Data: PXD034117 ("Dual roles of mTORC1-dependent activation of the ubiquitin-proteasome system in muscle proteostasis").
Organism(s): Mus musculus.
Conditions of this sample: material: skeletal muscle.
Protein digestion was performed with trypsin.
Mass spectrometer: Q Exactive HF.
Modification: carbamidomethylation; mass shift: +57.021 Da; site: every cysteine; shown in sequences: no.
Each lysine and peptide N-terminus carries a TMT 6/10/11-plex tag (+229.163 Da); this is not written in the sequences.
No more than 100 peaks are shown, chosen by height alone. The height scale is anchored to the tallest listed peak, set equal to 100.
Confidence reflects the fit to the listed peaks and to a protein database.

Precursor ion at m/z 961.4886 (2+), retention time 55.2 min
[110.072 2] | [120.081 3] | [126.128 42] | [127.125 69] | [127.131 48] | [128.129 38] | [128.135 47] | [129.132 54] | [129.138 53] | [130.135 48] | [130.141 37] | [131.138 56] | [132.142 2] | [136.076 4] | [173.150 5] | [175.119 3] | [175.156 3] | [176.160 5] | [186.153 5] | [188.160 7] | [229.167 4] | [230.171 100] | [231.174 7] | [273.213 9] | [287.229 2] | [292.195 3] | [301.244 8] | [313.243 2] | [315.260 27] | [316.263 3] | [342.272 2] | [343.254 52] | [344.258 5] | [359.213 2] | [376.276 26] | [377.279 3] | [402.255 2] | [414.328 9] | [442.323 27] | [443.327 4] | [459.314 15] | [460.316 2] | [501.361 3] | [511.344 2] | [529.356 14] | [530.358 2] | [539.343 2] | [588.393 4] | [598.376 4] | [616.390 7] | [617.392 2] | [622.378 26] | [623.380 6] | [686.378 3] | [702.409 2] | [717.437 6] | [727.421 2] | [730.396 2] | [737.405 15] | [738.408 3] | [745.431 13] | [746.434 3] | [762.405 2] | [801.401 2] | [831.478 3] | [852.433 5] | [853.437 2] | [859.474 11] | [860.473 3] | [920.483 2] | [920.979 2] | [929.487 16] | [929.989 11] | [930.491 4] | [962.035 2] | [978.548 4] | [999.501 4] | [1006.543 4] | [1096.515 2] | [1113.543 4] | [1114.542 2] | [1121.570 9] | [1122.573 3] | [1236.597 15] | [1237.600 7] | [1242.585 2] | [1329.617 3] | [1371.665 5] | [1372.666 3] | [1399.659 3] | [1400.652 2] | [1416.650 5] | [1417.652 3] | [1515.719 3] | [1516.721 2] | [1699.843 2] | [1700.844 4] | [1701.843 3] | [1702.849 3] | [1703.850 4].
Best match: LVSSENFDDYM[Oxidation]K (confidence 0.99)
Backbone bonds with an ion: 11 of 11
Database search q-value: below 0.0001
Measured neutral mass: 1920.963 Da
Residues the ladder does not order: none
Peak annotations: 120.081 imm F; 126.128 tag reporter; 127.125 tag reporter; 127.131 tag reporter; 128.129 tag reporter; 128.135 tag reporter; 129.132 tag reporter; 129.138 tag reporter; 130.135 tag reporter; 130.141 tag reporter; 131.138 tag reporter; 132.142 tag reporter iso1; 136.076 imm Y; 230.171 intact tag; 231.174 intact tag iso1; 315.260 a1; 316.263 a1 iso1; 343.254 b1; 344.258 b1 iso1; 376.276 y1; 377.279 y1 iso1; 414.328 a2; 442.323 b2; 443.327 b2 iso1; 459.314 y2-CH4SO; 460.316 y2-CH4SO iso1; 501.361 a3; 511.344 b3-H2O; 529.356 b3; 530.358 b3 iso1; 588.393 a4; 598.376 b4-H2O; 616.390 b4; 617.392 b4 iso1; 622.378 y3-CH4SO; 623.380 y3-CH4SO iso1; 686.378 y3; 717.437 a5; 727.421 b5-H2O; 737.405 y4-CH4SO; 738.408 y4-CH4SO iso1; 745.431 b5; 746.434 b5 iso1; 801.401 y4; 831.478 a6; 852.433 y5-CH4SO; 853.437 y5-CH4SO iso1; 859.474 b6; 860.473 b6 iso1; 929.487 precursor-CH4SO++; 929.989 precursor-CH4SO++ iso1; 930.491 precursor-CH4SO++ iso2; 978.548 a7; 999.501 y6-CH4SO; 1006.543 b7; 1113.543 y7-CH4SO; 1114.542 y7-CH4SO iso1; 1121.570 b8; 1122.573 b8 iso1; 1236.597 b9; 1237.600 b9 iso1; 1242.585 y8-CH4SO; 1329.617 y9-CH4SO; 1371.665 a10; 1372.666 a10 iso1; 1399.659 b10; 1400.652 b10 iso1; 1416.650 y10-CH4SO; 1417.652 y10-CH4SO iso1; 1515.719 y11-CH4SO; 1516.721 y11-CH4SO iso1